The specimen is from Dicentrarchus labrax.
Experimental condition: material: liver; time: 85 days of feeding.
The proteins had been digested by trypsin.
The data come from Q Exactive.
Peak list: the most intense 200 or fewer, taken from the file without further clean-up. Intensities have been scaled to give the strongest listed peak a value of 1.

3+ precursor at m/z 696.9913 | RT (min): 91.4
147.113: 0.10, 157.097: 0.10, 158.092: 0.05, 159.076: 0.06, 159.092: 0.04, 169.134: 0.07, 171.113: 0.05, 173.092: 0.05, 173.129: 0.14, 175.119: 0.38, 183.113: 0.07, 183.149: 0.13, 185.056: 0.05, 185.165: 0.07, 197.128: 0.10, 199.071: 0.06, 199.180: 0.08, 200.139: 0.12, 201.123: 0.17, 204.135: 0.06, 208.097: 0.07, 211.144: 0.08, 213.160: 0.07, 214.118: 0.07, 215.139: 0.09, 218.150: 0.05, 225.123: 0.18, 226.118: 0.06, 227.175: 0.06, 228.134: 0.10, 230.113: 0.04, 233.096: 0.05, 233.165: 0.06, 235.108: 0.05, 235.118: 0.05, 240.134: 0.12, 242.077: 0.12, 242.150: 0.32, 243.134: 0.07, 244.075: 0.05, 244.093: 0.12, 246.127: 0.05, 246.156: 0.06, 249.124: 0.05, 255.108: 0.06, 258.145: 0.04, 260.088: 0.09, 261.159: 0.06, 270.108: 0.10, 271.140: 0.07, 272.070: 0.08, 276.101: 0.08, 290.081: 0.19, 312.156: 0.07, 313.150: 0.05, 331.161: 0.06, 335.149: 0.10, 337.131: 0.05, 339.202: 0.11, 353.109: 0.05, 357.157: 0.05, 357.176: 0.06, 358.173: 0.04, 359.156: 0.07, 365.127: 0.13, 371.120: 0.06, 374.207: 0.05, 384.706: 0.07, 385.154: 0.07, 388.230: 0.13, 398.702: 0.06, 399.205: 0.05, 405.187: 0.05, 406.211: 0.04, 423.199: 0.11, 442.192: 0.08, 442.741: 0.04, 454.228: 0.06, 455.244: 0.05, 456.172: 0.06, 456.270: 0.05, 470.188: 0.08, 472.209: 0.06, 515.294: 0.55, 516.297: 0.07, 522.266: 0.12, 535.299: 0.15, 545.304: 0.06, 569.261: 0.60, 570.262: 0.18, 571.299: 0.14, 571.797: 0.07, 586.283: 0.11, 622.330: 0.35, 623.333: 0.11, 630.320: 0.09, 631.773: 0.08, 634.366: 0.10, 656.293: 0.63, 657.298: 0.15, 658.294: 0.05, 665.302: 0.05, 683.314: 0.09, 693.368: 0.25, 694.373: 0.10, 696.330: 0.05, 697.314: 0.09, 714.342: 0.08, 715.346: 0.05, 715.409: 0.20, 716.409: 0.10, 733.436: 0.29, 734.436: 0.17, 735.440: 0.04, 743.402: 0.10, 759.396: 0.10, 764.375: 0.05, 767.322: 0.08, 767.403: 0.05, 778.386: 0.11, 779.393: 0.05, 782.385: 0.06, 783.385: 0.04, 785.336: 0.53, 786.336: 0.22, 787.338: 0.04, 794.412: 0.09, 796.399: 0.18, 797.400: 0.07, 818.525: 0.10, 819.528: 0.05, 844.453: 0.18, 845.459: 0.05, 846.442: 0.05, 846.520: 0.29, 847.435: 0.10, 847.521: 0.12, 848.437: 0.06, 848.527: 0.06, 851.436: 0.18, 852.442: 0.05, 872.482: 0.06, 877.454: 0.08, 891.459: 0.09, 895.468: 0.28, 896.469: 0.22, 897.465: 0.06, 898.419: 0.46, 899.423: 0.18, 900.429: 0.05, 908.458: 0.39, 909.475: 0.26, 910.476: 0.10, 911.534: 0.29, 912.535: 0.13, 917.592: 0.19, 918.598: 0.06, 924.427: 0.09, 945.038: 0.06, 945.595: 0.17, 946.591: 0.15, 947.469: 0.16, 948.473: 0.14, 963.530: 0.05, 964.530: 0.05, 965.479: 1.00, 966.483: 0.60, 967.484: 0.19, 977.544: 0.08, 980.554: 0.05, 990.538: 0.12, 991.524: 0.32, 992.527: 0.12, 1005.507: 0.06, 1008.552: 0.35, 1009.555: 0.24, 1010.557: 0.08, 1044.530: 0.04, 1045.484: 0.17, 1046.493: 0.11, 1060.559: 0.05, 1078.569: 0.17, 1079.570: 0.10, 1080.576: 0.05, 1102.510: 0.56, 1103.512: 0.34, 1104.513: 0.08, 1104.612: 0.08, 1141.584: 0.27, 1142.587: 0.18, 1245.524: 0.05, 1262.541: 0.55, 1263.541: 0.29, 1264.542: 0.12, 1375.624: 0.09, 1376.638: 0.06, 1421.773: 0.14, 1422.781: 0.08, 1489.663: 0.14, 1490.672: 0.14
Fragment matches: 158.092 (y1-NH3); 175.119 (y1); 225.123 (b2-NH3); 242.077 (int(DSG-H2O)); 242.150 (b2); 260.088 (int(DSG)); 271.140 (int(GVN)); 335.149 (y2); 357.176 (b3); 358.173 (int(SGVN)); 359.156 (int(DSGV)); 365.127 (int(C(cam)GF)); 472.209 (y3); 569.261 (y4); 570.262 (y4 isotope); 631.773 (y10 2+); 656.293 (y5); 657.298 (y5 isotope); 714.342 (b7); 715.346 (b7 isotope); 767.322 (y6-H2O); 785.336 (y6); 786.336 (y6 isotope); 787.338 (y6 2nd isotope); 898.419 (y7); 899.423 (y7 isotope); 900.429 (y7 2nd isotope); 1045.484 (y8); 1046.493 (y8 isotope); 1102.510 (y9); 1103.512 (y9 isotope); 1104.513 (y9 2nd isotope); 1245.524 (y10-NH3); 1262.541 (y10); 1263.541 (y10 isotope); 1264.542 (y10 2nd isotope); 1375.624 (y11); 1376.638 (y11 isotope); 1489.663 (y12); 1490.672 (y12 isotope)
First choice: LQDSGVNLC(cam)GFLESPHC(cam)R - 99%
Mods: carbamidomethylation on C9 and carbamidomethylation on C17; Formula: C87H137N27O29S2; Monoisotopic mass: 2087.9517 Da; Intensity explained: 30%; Cleavages seen: 14 of 17; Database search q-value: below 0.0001; Protein match: NACHT, LRR and PYD domains-containing protein 12 (LOC127371976, A0A8P4KES4); Residues the ladder does not order: L1-Q2, S4-V6